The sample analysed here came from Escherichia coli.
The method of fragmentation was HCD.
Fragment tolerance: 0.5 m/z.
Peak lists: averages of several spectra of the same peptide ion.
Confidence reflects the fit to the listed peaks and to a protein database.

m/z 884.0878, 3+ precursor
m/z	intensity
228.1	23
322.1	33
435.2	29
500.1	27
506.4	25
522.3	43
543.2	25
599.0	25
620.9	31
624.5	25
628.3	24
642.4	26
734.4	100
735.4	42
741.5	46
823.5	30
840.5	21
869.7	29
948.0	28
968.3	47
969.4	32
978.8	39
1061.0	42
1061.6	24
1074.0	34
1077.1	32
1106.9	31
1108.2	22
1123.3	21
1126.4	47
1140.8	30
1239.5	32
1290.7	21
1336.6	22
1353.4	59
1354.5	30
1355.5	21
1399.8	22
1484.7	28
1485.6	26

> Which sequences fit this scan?
LEDGQVVVQVVMNNDM(+15.99)EPDSIFR
Conf.: very high, 99%

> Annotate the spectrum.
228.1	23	unknown
322.1	33	y2
435.2	29	y3
500.1	27	unknown
506.4	25	unknown
522.3	43	y4
543.2	25	b5
599.0	25	unknown
620.9	31	unknown
624.5	25	unknown
628.3	24	unknown
642.4	26	b6
734.4	100	y6
735.4	42	y6 M+1
741.5	46	b7
823.5	30	b8-17
840.5	21	b8
869.7	29	unknown
948.0	28	unknown
968.3	47	b9
969.4	32	b9 M+1
978.8	39	unknown
1061.0	42	unknown
1061.6	24	unknown
1074.0	34	unknown
1077.1	32	unknown
1106.9	31	unknown
1108.2	22	unknown
1123.3	21	unknown
1126.4	47	unknown
1140.8	30	unknown
1239.5	32	y10
1290.7	21	unknown
1336.6	22	y11-17
1353.4	59	y11
1354.5	30	y11 M+1
1355.5	21	unknown
1399.8	22	unknown
1484.7	28	y12
1485.6	26	y12 M+1

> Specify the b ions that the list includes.
b5, b6, b7, b8 and b9.

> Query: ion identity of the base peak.
At m/z 734.4 the ion is y6, which denotes the last 6 residues (PDSIFR), charge 1+.

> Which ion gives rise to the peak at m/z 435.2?
Peak at m/z 435.2, assigned y3: the last 3 residues (IFR), charge 1+.